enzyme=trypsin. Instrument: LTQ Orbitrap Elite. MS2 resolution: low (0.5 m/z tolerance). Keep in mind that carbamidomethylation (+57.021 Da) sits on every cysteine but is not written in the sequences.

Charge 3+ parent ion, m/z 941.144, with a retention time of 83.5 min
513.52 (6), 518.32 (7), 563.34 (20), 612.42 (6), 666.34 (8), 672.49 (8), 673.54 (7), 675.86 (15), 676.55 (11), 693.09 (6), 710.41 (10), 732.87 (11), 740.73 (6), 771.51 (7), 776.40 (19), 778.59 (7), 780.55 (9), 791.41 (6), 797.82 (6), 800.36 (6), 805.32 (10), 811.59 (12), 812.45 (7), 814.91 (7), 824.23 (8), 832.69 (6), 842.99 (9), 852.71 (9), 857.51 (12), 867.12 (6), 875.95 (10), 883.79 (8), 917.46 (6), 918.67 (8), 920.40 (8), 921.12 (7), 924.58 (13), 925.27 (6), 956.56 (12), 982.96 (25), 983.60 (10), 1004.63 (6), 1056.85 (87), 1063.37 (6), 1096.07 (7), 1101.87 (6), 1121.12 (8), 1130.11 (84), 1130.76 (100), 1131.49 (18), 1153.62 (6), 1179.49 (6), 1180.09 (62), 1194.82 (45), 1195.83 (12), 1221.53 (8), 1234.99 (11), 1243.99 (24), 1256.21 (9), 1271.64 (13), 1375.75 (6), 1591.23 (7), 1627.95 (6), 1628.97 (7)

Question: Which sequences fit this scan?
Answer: {"DGYQVFFVDEASLRPFGIGASGTLFK": "99%"}

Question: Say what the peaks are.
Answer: 563.34 b5+; 675.86 y13++; 710.41 b6+; 732.87 y14++; 776.40 y15++; 780.55 y8+; 811.59 y16++; 857.51 b7+; 867.12 y17-H2O++; 875.95 y17++; 924.58 y18-H2O++; 956.56 b8+; 982.96 y19++; 1056.85 y20++; 1130.11 y21++; 1180.09 y22++; 1194.82 y12+; 1195.83 y12+ isotope; 1234.99 y23-H2O++; 1243.99 y23++; 1271.64 b11+; 1627.95 b14+; 1628.97 b14+ isotope

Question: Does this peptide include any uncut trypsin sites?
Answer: No missed sites.

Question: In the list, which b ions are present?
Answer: b5, b6, b7, b8, b11 and b14.

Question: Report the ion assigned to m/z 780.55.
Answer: m/z 780.55 is due to y8+, that is, the last 8 residues (GASGTLFK), charge 1+.